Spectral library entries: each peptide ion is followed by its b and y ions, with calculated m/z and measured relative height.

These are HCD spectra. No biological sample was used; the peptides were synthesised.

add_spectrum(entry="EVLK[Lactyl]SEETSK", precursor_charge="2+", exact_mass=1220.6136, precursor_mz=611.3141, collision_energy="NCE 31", msms={
    147.113: (287, "y1"),
    229.118: (367, "b2"),
    234.145: (130, "y2"),
    335.193: (140, "y3"),
    342.202: (42, "b3"),
    440.717: (141, "y7 2+"),
    464.235: (129, "y4"),
    497.259: (256, "y8 2+"),
    542.318: (13, "b4"),
    593.278: (246, "y5"),
    680.310: (999, "y6"),
    880.426: (419, "y7"),
    993.510: (333, "y8"),
    1092.578: (9, "y9")
})

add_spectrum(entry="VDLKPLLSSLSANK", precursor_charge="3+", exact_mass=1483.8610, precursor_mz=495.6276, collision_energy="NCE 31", msms={
    147.113: (244, "y1"),
    215.103: (234, "b2"),
    261.156: (333, "y2"),
    310.174: (166, "y6 2+"),
    328.187: (110, "b3"),
    332.193: (238, "y3"),
    333.713: (16, "b6 2+"),
    353.690: (25, "y7 2+"),
    390.255: (31, "b7 2+"),
    419.225: (674, "y4"),
    477.287: (999, "b9 2+"),
    515.301: (61, "y10 2+"),
    532.309: (325, "y5"),
    553.334: (34, "b5"),
    577.345: (18, "b11 2+"),
    579.348: (75, "y11 2+"),
    619.341: (261, "y6"),
    635.890: (56, "y12 2+"),
    666.419: (253, "b6"),
    693.404: (215, "y13 2+"),
    706.373: (551, "y7"),
    779.503: (129, "b7"),
    866.535: (8, "b8"),
    932.541: (4, "y9"),
    953.567: (75, "b9"),
    1029.594: (358, "y10")
})

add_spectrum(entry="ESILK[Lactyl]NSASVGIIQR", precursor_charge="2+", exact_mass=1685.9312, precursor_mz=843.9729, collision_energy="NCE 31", msms={
    175.119: (127, "y1"),
    217.082: (75, "b2"),
    303.178: (75, "y2"),
    330.166: (116, "b3"),
    416.262: (82, "y3"),
    443.250: (66, "b4"),
    529.346: (6, "y4"),
    586.367: (75, "y5"),
    643.366: (17, "b5"),
    685.436: (8, "y6"),
    757.409: (9, "b6"),
    772.468: (99, "y7"),
    843.505: (125, "y8"),
    844.441: (999, "b7"),
    930.537: (92, "y9"),
    1002.510: (9, "b9"),
    1044.580: (162, "y10"),
    1244.696: (117, "y11"),
    1357.780: (8, "y12")
})

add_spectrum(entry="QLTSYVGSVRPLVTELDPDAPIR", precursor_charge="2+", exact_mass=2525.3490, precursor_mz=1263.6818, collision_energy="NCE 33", msms={
    175.119: (198, "y1"),
    242.150: (24, "b2"),
    343.198: (28, "b3"),
    385.256: (67, "y3"),
    456.293: (960, "y4"),
    613.325: (30, "y11 2+"),
    668.373: (999, "y6"),
    896.484: (25, "y8"),
    1091.584: (31, "b10"),
    1858.991: (162, "b17")
})

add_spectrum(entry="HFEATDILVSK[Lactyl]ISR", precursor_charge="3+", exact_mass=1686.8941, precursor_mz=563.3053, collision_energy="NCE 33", msms={
    175.119: (193, "y1"),
    262.151: (117, "y2"),
    285.135: (127, "b2"),
    288.179: (18, "y4 2+"),
    331.695: (41, "y5 2+"),
    375.235: (187, "y3"),
    381.229: (26, "y6 2+"),
    414.177: (62, "b3"),
    485.214: (70, "b4"),
    575.351: (190, "y4"),
    586.262: (27, "b5"),
    662.383: (999, "y5"),
    701.289: (679, "b6"),
    761.452: (778, "y6"),
    814.373: (533, "b7"),
    874.536: (174, "y7"),
    927.457: (200, "b8"),
    987.620: (12, "y8"),
    1026.526: (24, "b9")
})